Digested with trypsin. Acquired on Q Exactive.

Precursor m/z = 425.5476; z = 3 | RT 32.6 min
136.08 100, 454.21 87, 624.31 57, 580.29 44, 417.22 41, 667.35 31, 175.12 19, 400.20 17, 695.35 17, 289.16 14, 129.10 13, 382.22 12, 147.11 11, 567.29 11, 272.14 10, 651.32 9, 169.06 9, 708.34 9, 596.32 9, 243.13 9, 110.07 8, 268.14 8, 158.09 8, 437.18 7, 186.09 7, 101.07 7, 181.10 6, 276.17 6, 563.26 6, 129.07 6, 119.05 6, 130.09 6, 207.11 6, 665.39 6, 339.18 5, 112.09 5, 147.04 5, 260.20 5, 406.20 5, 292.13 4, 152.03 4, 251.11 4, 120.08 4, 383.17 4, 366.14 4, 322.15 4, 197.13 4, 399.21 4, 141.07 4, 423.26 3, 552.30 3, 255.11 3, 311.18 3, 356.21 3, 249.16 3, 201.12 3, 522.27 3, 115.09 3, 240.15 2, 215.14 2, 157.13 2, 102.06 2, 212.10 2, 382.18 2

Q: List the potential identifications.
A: [-17.0265]-QRADLGAYQNR (0.99)

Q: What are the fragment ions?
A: 101.07 = imm. Q, 112.09 = imm. R-NH3, 129.07 = internal GA, 136.08 = imm. Y, 158.09 = y1-NH3, 175.12 = y1, 240.15 = a2, 251.11 = b2-NH3, 268.14 = b2, 272.14 = y2-NH3, 289.16 = y2, 292.13 = internal YQ, 311.18 = a3, 322.15 = b3-NH3, 339.18 = b3, 399.21 = y3-H2O, 400.20 = y3-NH3, 417.22 = y3, 437.18 = b4-NH3, 454.21 = b4, 563.26 = y4-NH3, 567.29 = b5, 580.29 = y4, 596.32 = a6, 624.31 = b6, 651.32 = y5, 667.35 = a7, 695.35 = b7, 708.34 = y6

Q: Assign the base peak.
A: The m/z 136.08 peak is imm. Y, meaning the immonium ion of tyrosine.